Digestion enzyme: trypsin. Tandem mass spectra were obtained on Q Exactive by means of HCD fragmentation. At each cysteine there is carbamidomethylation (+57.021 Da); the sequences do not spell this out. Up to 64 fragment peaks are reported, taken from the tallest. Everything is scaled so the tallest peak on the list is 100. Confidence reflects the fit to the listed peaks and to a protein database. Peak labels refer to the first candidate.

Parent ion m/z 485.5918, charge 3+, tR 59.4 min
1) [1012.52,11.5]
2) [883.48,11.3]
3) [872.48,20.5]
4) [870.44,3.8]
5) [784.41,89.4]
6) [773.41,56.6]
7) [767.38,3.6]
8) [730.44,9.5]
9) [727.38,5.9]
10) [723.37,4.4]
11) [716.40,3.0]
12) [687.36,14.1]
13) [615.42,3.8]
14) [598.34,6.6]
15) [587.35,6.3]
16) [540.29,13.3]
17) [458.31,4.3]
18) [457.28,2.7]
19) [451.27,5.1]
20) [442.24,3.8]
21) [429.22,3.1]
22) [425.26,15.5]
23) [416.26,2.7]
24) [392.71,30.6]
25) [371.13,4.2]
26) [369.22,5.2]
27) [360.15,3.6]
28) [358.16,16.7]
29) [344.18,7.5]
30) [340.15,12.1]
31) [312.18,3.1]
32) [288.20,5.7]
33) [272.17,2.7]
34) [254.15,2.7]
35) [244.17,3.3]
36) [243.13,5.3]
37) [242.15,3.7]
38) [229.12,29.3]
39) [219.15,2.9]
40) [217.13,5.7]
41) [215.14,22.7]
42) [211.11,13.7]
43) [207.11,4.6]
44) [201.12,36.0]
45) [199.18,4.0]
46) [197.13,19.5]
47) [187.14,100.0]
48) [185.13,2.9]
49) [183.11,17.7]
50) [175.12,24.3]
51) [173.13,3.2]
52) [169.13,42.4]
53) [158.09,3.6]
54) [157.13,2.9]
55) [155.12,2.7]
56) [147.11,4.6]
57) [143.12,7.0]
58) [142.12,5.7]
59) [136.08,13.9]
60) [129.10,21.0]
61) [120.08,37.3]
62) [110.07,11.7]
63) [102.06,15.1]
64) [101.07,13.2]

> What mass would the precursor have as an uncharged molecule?
Computed: 1453.754 Da. Method: (m/z − 1.00728) × 3.

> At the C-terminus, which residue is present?
It is arginine (R).

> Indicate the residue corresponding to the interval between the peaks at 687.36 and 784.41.
Delta = 97.05; match: proline (P) (residue mass 97.05).

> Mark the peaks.
102.06 -> E immonium, 110.07 -> H immonium, 120.08 -> F immonium, 158.09 -> y1-NH3, 175.12 -> y1, 187.14 -> a2, 197.13 -> b2-H2O, 201.12 -> internal EV-CO, 211.11 -> internal EV-H2O, 215.14 -> b2, 229.12 -> internal EV, 243.13 -> internal IE, 312.18 -> y2, 340.15 -> internal EVE-H2O, 344.18 -> b3, 358.16 -> internal EVE, 360.15 -> internal PFD, 392.71 -> y6(2+), 425.26 -> y3, 442.24 -> y7(2+), 540.29 -> y4, 687.36 -> y5, 767.38 -> y6-NH3, 784.41 -> y6, 883.48 -> y7, 1012.52 -> y8

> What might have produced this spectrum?
TIEVEVPFDLHR - firm, 99%

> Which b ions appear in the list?
b2 and b3.

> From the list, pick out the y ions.
y1, y2, y3, y4, y5, y6, y7 and y8.